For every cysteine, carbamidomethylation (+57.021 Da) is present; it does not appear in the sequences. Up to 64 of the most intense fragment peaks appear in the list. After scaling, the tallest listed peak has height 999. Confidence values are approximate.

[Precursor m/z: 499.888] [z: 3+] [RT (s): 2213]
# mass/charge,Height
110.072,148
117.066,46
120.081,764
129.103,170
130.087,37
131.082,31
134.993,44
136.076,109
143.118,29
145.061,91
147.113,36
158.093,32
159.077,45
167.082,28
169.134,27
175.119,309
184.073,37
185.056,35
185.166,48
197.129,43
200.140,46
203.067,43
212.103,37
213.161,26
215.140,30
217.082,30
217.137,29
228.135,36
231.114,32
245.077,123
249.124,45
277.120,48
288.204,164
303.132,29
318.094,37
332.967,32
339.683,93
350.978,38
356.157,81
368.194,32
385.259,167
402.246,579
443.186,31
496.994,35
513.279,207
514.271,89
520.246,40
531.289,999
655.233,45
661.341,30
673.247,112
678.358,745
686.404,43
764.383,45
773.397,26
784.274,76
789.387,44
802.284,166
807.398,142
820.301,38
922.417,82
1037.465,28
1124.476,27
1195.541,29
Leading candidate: GSGTASDDEFENLR (confidence 0.99)
Calculated monoisotopic mass: 1496.6379 Da; Matched intensity: 79%; Cleavages seen: 11 of 13; Protein's organism: Homo sapiens; Stretches of unproven order: G1-S2, G3-T4
Marked peaks:
* 117.066 = a2
* 120.081 = imm. F
* 131.082 = GT-CO internal
* 145.061 = b2
* 158.093 = y1-NH3
* 159.077 = GT internal
* 175.119 = y1
* 184.073 = b3-H2O
* 185.056 = SD-H2O internal
* 200.140 = NL-CO internal
* 203.067 = SD internal
* 217.082 = DE-CO internal
* 228.135 = NL internal
* 245.077 = DE internal
* 249.124 = EF-CO internal
* 277.120 = EF internal
* 288.204 = y2
* 303.132 = b4
* 318.094 = SDD internal
* 339.683 = y5^2
* 356.157 = b5-H2O
* 402.246 = y3
* 443.186 = b6-H2O
* 513.279 = y4-H2O
* 514.271 = y4-NH3
* 531.289 = y4
* 661.341 = y5-NH3
* 673.247 = b8-H2O
* 678.358 = y5
* 789.387 = y6-H2O
* 802.284 = b9-H2O
* 807.398 = y6
* 820.301 = b9
* 922.417 = y7
* 1037.465 = y8
* 1124.476 = y9
* 1195.541 = y10

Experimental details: Sample: Homo sapiens. The peptides come from proteins digested with trypsin. The peptide ions were fragmented by HCD.